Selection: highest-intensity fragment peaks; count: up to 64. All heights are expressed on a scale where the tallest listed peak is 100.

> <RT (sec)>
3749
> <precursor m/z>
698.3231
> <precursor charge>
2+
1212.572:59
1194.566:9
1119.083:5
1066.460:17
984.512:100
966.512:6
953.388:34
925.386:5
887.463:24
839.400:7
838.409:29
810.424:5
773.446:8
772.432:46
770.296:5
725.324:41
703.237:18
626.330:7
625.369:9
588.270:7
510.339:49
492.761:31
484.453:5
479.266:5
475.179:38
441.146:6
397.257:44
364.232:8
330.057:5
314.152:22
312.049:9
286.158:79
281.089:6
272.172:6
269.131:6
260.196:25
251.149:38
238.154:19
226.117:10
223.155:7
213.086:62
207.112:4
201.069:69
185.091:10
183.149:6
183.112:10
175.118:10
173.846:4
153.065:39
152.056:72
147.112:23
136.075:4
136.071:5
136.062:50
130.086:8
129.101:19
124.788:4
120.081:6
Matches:
#1 IS(ph)MPDFDLHLK (almost certain)
Modified residues: phosphorylation on S2; Calculated monoisotopic mass: 1394.6305 Da; Backbone bonds with an ion: 9 of 10; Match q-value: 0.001; Protein's organism: Mus musculus; Neutral mass: 1394.632 Da; Residues the ladder does not order: I1-S2
Peaks accounted for:
120.08  imm. F
129.10  y1-18
130.09  y1-17
147.11  y1
183.11  b2-98
260.20  y2
281.09  b2
314.15  b3-98
364.23  internal-LHL
397.26  y3
475.18  internal-PDFD
492.76  y8^2
510.34  y4
625.37  y5
725.32  internal-PDFDLH
772.43  y6
887.46  y7
966.51  y8-18
984.51  y8

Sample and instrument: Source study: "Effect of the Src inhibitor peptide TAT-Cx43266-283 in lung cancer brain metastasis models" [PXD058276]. This one is from Mus musculus. Conditions of this sample: extract: phosphopeptides (titanium dioxide enrichment). Peptides were produced with trypsin as the protease. Instrument used: Q Exactive.